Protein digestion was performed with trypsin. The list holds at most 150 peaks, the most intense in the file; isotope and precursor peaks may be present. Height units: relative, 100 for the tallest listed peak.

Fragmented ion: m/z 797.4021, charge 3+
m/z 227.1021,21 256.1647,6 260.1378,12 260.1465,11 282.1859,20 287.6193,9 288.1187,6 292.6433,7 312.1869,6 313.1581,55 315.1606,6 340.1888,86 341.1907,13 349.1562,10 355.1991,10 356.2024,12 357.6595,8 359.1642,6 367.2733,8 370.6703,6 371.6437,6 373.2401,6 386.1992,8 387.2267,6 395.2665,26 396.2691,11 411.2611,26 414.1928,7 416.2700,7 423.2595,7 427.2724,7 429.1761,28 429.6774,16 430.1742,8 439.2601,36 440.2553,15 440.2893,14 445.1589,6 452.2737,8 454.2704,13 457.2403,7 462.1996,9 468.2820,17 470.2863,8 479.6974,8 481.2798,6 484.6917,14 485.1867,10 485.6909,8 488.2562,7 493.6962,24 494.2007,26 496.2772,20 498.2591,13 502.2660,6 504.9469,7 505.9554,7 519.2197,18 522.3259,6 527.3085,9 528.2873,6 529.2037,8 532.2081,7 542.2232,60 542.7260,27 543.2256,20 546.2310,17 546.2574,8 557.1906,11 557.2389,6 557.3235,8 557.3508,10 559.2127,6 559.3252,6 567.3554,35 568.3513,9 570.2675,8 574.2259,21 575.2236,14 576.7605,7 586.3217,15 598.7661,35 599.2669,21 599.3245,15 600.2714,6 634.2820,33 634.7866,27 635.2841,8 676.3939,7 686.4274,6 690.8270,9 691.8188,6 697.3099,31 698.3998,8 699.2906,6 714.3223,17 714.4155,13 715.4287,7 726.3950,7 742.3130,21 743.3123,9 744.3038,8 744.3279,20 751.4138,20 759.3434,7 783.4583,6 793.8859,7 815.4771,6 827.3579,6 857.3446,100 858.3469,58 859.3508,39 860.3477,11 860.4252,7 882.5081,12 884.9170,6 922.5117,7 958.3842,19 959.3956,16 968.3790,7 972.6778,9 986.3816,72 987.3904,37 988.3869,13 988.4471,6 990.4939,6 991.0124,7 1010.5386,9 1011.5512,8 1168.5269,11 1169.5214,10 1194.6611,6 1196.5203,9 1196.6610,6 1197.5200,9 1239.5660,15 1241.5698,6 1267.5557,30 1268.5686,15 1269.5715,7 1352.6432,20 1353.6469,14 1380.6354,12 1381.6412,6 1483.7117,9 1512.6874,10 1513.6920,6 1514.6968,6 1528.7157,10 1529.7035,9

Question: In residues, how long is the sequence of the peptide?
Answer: A total of 20 residues.

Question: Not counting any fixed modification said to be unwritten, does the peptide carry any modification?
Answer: Yes. Reportable: carbamidomethylation on C1 and carbamidomethylation on C4.

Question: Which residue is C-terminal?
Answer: Phenylalanine (F)

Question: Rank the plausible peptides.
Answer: C[Carbamidomethyl]PRC[Carbamidomethyl]PADEPLAIMKPEIVFF
Estimated probability: 0.99

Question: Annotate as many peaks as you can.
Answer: 287.6193 = b4^2+ | 288.1187 = b4^2+ M+1 | 313.1581 = y2 | 340.1888 = int(EPL) | 341.1907 = int(EPL) M+1 | 355.1991 = int(KPE) | 386.1992 = a3 | 395.2665 = int(PLAI) | 396.2691 = int(PLAI) M+1 | 414.1928 = b3 | 429.1761 = b7^2+ | 429.6774 = b7^2+ M+1 | 439.2601 = int(PEIV) | 440.2553 = y7^2+ | 468.2820 = int(KPEI) | 484.6917 = b8-H2O^2+ | 485.1867 = b8-NH3^2+ | 485.6909 = b8-NH3^2+ M+1 | 493.6962 = b8^2+ | 494.2007 = b8^2+ M+1 | 542.2232 = b9^2+ | 542.7260 = b9^2+ M+1 | 543.2256 = b9^2+ M+2 | 546.2310 = a4 | 557.1906 = b4-NH3 | 574.2259 = b4 | 586.3217 = int(PEIVF) | 598.7661 = b10^2+ | 599.2669 = b10^2+ M+1 | 634.2820 = b11^2+ | 634.7866 = b11^2+ M+1 | 635.2841 = b11^2+ M+2 | 690.8270 = b12^2+ | 697.3099 = int(PRC[Carbamidomethyl]PAD) | 714.3223 = a6 | 742.3130 = b6 | 743.3123 = b6 M+1 | 751.4138 = y6 | 857.3446 = b7 | 858.3469 = b7 M+1 | 859.3508 = b7 M+2 | 860.3477 = b7 M+3 | 958.3842 = a8 | 959.3956 = a8 M+1 | 968.3790 = b8-H2O | 986.3816 = b8 | 987.3904 = b8 M+1 | 988.3869 = b8 M+2 | 1010.5386 = y8 | 1168.5269 = a10 | 1169.5214 = a10 M+1 | 1194.6611 = y10 | 1196.5203 = b10 | 1197.5200 = b10 M+1 | 1239.5660 = a11 | 1267.5557 = b11 | 1268.5686 = b11 M+1 | 1269.5715 = b11 M+2 | 1352.6432 = a12 | 1353.6469 = a12 M+1 | 1380.6354 = b12 | 1381.6412 = b12 M+1

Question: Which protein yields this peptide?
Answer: NAD-dependent protein deacetylase sirtuin-1 (SIRT1, Q96EB6), residues 395 to 414.

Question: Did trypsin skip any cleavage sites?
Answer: Total missed: 1 (after R3).

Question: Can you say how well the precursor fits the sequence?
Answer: Calc. m/z 797.3950, error +8.9 ppm.